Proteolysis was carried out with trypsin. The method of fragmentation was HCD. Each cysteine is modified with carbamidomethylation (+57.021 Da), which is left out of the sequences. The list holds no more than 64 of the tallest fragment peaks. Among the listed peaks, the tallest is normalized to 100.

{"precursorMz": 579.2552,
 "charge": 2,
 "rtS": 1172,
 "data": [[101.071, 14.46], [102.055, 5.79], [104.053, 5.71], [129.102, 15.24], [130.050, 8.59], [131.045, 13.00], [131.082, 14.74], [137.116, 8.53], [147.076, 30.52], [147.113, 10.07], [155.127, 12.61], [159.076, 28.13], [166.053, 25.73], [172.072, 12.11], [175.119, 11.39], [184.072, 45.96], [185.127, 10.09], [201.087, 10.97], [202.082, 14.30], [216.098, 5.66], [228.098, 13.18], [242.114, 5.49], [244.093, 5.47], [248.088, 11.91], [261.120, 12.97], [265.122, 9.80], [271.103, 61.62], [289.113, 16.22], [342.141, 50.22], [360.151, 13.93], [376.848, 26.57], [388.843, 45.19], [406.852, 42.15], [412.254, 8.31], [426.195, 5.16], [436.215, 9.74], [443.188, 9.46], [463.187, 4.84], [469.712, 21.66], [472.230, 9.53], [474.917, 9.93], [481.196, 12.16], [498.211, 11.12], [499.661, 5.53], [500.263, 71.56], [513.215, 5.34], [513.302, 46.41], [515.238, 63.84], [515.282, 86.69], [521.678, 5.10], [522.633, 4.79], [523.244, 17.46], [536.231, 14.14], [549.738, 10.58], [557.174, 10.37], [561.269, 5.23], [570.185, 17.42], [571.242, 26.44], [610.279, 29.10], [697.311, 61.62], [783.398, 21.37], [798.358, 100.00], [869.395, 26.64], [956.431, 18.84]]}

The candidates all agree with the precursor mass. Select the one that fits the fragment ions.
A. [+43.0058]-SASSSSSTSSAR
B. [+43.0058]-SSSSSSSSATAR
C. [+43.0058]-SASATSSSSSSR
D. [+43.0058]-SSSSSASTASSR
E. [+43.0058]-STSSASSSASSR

Option C, [+43.0058]-SASATSSSSSSR. Matches (b and y ions) = 7 for A, 2 for B, 12 for C, 2 for D and 2 for E.

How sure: confident, 99%
Peak assignments: 131.05 (b(1)) | 175.12 (y(1)) | 184.07 (b(2)-H2O) | 202.08 (b(2)) | 261.12 (a(3)) | 271.10 (b(3)-H2O) | 289.11 (b(3)) | 342.14 (b(4)-H2O) | 360.15 (b(4)) | 426.20 (y(9)-H2O++) | 436.22 (y(4)) | 443.19 (b(5)-H2O) | 469.71 (y(10)-H2O++) | 523.24 (y(5)) | 610.28 (y(6)) | 697.31 (y(7)) | 798.36 (y(8)) | 869.40 (y(9)) | 956.43 (y(10))